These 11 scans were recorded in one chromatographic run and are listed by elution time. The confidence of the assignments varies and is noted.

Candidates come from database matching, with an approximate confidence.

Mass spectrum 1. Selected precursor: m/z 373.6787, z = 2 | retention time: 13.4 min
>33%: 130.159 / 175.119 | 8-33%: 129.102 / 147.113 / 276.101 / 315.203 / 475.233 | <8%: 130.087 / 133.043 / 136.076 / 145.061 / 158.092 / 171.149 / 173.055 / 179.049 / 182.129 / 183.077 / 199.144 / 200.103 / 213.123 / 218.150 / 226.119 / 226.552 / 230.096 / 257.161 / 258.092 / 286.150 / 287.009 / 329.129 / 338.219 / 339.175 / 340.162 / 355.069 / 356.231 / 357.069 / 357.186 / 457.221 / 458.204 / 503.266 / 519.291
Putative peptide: DGVC[Carbamidomethyl]PAK - 90%
Modified residues: carbamidomethylation on C4
Cleavages seen: 5 of 6
Precursor neutral mass: 745.343 Da
Peak identities: 147.113 -> y(1) +K | 218.150 -> y(2) +A | 315.203 -> y(3) +P | 475.233 -> y(4) +C[Carbamidomethyl] | 173.055 -> b(2) +DG | 129.102 -> y(1)-H2O | 130.087 -> y(1)-NH3 | 457.221 -> y(4)-H2O | 458.204 -> y(4)-NH3 | 145.061 -> a(2) | 133.043 -> immonium C(cam)

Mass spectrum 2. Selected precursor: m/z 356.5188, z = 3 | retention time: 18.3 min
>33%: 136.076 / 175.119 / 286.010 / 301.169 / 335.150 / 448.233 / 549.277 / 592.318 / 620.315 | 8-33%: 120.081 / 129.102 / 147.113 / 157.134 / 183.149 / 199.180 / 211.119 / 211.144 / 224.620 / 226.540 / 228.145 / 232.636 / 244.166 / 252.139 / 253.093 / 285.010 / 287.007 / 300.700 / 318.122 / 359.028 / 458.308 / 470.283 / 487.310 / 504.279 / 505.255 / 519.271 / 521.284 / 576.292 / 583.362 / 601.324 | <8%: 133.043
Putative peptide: ARYTGALC[Carbamidomethyl]R - 99%
Modified residues: carbamidomethylation on C8
Cleavages seen: 6 of 8
Precursor neutral mass: 1066.535 Da
Peak identities: 175.119 -> y(1) +R | 335.150 -> y(2) +C[Carbamidomethyl] | 448.233 -> y(3) +L | 224.620 -> y(3)(2+) | 519.271 -> y(4) +A | 576.292 -> y(5) +G | 228.145 -> b(2) +AR | 549.277 -> b(5) +YTG | 620.315 -> b(6) +A | 318.122 -> y(2)-NH3 | 211.119 -> b(2)-NH3 | 521.284 -> a(5) | 592.318 -> a(6) | 133.043 -> immonium C(cam) | 136.076 -> immonium Y

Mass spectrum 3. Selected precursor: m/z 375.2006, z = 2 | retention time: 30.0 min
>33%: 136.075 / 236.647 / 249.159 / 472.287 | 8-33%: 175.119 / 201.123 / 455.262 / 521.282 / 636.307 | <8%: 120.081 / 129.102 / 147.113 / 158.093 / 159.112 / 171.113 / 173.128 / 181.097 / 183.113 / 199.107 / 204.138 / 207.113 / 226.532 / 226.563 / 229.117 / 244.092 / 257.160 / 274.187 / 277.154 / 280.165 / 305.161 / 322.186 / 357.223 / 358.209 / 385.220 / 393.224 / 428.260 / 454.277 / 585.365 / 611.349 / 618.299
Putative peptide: LDGAAFR - 99%
Modified residues: none
Cleavages seen: 5 of 6
Precursor neutral mass: 748.387 Da
Peak identities: 175.119 -> y(1) +R | 322.186 -> y(2) +F | 393.224 -> y(3) +A | 521.282 -> y(5) +GA | 636.307 -> y(6) +D | 229.117 -> b(2) +LD | 158.093 -> y(1)-NH3 | 305.161 -> y(2)-NH3 | 618.299 -> y(6)-H2O | 201.123 -> a(2) | 120.081 -> immonium F

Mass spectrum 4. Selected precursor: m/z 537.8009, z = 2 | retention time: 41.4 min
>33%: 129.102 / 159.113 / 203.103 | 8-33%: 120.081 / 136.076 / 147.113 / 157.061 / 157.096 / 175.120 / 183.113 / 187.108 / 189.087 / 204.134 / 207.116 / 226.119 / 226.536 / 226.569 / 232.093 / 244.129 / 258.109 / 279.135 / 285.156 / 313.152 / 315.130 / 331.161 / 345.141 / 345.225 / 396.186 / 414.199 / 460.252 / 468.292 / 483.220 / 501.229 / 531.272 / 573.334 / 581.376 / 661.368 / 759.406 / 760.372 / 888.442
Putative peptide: KGLDPNVFGK - 90%
Modified residues: none
Cleavages seen: 3 of 9
Precursor neutral mass: 1073.587 Da
Peak identities: 147.113 -> y(1) +K | 204.134 -> y(2) +G | 661.368 -> y(6) | 129.102 -> y(1)-H2O | 187.108 -> y(2)-NH3 | 120.081 -> immonium F

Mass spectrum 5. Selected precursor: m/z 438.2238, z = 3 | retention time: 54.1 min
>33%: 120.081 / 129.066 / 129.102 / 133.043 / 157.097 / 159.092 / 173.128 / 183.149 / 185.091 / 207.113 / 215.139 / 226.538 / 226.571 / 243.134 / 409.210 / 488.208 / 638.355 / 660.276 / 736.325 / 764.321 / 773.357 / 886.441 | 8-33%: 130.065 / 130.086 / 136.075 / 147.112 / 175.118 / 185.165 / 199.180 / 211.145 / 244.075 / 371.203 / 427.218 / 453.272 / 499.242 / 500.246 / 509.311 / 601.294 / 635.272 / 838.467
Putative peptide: SPLELLC[Carbamidomethyl]EHSK - 99%
Modified residues: carbamidomethylation on C7
Cleavages seen: 7 of 10
Precursor neutral mass: 1311.650 Da
Peak identities: 147.112 -> y(1) +K | 371.203 -> y(3) +HS | 500.246 -> y(4) +E | 660.276 -> y(5) +C[Carbamidomethyl] | 773.357 -> y(6) +L | 886.441 -> y(7) +L | 185.091 -> b(2) +SP | 427.218 -> b(4) +LE | 129.102 -> y(1)-H2O | 130.086 -> y(1)-NH3 | 499.242 -> y(8)-H2O(2+) | 409.210 -> b(4)-H2O | 157.097 -> a(2) | 453.272 -> internal PLEL | 133.043 -> immonium C(cam)

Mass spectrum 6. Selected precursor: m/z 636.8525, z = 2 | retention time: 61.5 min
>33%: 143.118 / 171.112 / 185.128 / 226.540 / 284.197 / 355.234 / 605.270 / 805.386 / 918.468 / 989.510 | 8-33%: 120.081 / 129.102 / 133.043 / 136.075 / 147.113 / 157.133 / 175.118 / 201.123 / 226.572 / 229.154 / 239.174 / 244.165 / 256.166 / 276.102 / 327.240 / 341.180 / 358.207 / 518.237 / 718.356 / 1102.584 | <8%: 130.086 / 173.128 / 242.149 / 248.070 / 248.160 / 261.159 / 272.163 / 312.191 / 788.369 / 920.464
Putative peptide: AVIALSLSC[Carbamidomethyl]NPK - 99%
Modified residues: carbamidomethylation on C9
Cleavages seen: 10 of 11
Precursor neutral mass: 1271.690 Da
Peak identities: 147.113 -> y(1) +K | 244.165 -> y(2) +P | 358.207 -> y(3) +N | 518.237 -> y(4) +C[Carbamidomethyl] | 605.270 -> y(5) +S | 718.356 -> y(6) +L | 805.386 -> y(7) +S | 918.468 -> y(8) +L | 989.510 -> y(9) +A | 1102.584 -> y(10) +I | 171.112 -> b(2) +AV | 284.197 -> b(3) +I | 355.234 -> b(4) +A | 129.102 -> y(1)-H2O | 130.086 -> y(1)-NH3 | 341.180 -> y(3)-NH3 | 788.369 -> y(7)-NH3 | 143.118 -> a(2) | 327.240 -> a(4) | 157.133 -> internal IA-CO | 173.128 -> internal LS-CO | 185.128 -> internal IA | 201.123 -> internal LS | 248.070 -> internal SC[Carbamidomethyl] | 133.043 -> immonium C(cam)

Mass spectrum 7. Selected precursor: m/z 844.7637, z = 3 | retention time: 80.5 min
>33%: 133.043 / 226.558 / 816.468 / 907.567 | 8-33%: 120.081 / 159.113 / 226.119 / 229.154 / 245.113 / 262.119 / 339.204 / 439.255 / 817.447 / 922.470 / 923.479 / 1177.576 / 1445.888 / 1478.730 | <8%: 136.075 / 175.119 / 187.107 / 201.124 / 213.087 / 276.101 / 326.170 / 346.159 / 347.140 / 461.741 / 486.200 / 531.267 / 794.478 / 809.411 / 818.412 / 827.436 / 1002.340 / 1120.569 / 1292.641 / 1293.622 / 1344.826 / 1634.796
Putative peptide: SVC[Carbamidomethyl]PDLLIGVSVDGPTPDVHEAVR - 90%
Modified residues: carbamidomethylation on C3
Cleavages seen: 9 of 23
Precursor neutral mass: 2531.269 Da
Peak identities: 175.119 -> y(1) +R | 922.470 -> y(8) | 461.741 -> y(8)(2+) | 1120.569 -> y(10) +PT | 1177.576 -> y(11) +G | 1292.641 -> y(12) +D | 1478.730 -> y(14) +SV | 1634.796 -> y(16) +GV | 187.107 -> b(2) +SV | 347.140 -> b(3) +C[Carbamidomethyl] | 809.411 -> y(16)-NH3(2+) | 159.113 -> a(2) | 133.043 -> immonium C(cam) | 923.479 -> y(8) iso1

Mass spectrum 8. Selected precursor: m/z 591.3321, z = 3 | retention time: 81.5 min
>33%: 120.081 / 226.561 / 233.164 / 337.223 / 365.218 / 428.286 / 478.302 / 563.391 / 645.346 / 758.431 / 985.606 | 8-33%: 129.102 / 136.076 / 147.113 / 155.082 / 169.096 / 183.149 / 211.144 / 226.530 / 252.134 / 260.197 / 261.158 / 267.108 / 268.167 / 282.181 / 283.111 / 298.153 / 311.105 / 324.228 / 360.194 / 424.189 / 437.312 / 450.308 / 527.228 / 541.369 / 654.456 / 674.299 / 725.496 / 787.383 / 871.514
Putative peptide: IFLM[Oxidation]HEPYALLPAIK - 99%
Modified residues: oxidation on M4
Cleavages seen: 8 of 14
Precursor neutral mass: 1770.974 Da
Peak identities: 147.113 -> y(1) +K | 260.197 -> y(2) +I | 428.286 -> y(4) +PA | 541.369 -> y(5) +L | 654.456 -> y(6) +L | 725.496 -> y(7) +A | 985.606 -> y(9) +PY | 261.158 -> b(2) +IF | 787.383 -> b(6) | 129.102 -> y(1)-H2O | 233.164 -> a(2) | 282.181 -> internal LPA | 324.228 -> internal LLP | 527.228 -> internal LM[Oxidation]HE | 120.081 -> immonium F | 136.076 -> immonium Y

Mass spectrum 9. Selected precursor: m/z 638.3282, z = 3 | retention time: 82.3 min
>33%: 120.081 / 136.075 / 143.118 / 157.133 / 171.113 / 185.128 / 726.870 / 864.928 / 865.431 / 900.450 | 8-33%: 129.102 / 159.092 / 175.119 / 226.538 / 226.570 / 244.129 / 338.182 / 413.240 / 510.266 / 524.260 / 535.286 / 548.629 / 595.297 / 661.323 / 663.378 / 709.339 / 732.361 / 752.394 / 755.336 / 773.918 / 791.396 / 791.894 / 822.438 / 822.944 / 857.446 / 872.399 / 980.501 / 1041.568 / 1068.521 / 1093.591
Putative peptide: IAFEIRDPVYNAWYR - 99%
Modified residues: none
Cleavages seen: 11 of 14
Precursor neutral mass: 1911.963 Da
Peak identities: 175.119 -> y(1) +R | 338.182 -> y(2) +Y | 524.260 -> y(3) +W | 595.297 -> y(4) +A | 709.339 -> y(5) +N | 872.399 -> y(6) +Y | 1068.521 -> y(8) +PV | 726.870 -> y(11)(2+) +IRD | 791.396 -> y(12)(2+) +E | 864.928 -> y(13)(2+) +F | 900.450 -> y(14)(2+) +A | 185.128 -> b(2) +IA | 1041.568 -> b(9) | 661.323 -> y(10)-H2O(2+) | 157.133 -> a(2) | 120.081 -> immonium F | 136.075 -> immonium Y | 159.092 -> immonium W | 791.894 -> y(12)(2+) iso1 | 865.431 -> y(13)(2+) iso1

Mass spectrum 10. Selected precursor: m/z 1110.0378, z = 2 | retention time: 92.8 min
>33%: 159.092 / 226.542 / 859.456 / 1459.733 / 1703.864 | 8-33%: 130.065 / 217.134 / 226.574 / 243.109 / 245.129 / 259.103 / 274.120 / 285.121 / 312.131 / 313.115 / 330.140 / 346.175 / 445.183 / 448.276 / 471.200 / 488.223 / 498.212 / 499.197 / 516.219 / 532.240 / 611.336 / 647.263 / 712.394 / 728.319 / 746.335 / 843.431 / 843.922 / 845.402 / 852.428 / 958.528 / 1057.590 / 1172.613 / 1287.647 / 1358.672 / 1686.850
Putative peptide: WSNGAPFTADDVVFTYTTVK - 99%
Modified residues: none
Cleavages seen: 13 of 19
Precursor neutral mass: 2218.061 Da
Peak identities: 448.276 -> y(4) | 611.336 -> y(5) +Y | 712.394 -> y(6) +T | 859.456 -> y(7) +F | 958.528 -> y(8) +V | 1057.590 -> y(9) +V | 1172.613 -> y(10) +D | 1287.647 -> y(11) +D | 1358.672 -> y(12) +A | 1459.733 -> y(13) +T | 1703.864 -> y(15) +PF | 852.428 -> y(15)(2+) | 274.120 -> b(2) +WS | 445.183 -> b(4) +NG | 516.219 -> b(5) +A | 843.431 -> y(15)-H2O(2+) | 843.922 -> y(15)-NH3(2+) | 498.212 -> b(5)-H2O | 499.197 -> b(5)-NH3 | 488.223 -> a(5) | 217.134 -> internal PF-CO | 243.109 -> internal NGA | 245.129 -> internal PF | 259.103 -> internal SNG | 330.140 -> internal SNGA | 346.175 -> internal PFT | 532.240 -> internal PFTAD | 647.263 -> internal PFTADD | 159.092 -> immonium W

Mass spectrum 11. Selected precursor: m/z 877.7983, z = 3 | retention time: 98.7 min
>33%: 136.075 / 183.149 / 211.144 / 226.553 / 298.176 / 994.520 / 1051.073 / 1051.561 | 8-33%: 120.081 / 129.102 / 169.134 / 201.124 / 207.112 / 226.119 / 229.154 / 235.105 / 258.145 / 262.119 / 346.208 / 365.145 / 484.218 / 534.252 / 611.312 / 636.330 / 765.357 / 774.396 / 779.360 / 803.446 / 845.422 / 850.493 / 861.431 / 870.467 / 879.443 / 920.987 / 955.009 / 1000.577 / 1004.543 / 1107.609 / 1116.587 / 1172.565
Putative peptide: YSNFIVTVEDHNVLNGLGSLIAQK - 60%
Precursor neutral mass: 2630.373 Da
Peak identities: 346.208 -> y(3) +AQK | 1000.577 -> y(10) | 365.145 -> b(3) +YSN | 129.102 -> y(1)-H2O | 258.145 -> y(2)-NH3 | 120.081 -> immonium F | 136.075 -> immonium Y

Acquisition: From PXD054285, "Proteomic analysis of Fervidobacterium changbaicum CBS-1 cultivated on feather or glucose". organism=Fervidobacterium changbaicum. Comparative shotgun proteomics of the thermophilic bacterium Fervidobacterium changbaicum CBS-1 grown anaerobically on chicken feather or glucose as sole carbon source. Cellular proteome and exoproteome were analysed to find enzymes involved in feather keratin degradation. Proteins were digested with trypsin. Spectra from Orbitrap Exploris 480.